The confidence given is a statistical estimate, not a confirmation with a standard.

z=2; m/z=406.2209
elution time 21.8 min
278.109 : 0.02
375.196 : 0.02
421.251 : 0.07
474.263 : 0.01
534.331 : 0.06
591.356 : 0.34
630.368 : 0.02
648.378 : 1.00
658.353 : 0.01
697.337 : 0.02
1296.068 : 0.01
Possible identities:
* YGFSPIK - 90%
Modifications: none; Monoisotopic mass: 810.4276 Da; Intensity explained: 86%; Bond coverage: 2 of 6; From protein: Major facilitator superfamily (MFS) profile domain-containing protein (PDIGIT_LOCUS14600, A0A9W4XRY9); Position in protein: 472-478; Stretches of unproven order: F3-K7
Assignments: y(5) = 591.356, y(6)-H2O = 630.368, y(6) = 648.378

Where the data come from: The sample is from Periconia digitata. Enzymatic digestion was performed using trypsin. Mass spectrometer: timsTOF Pro.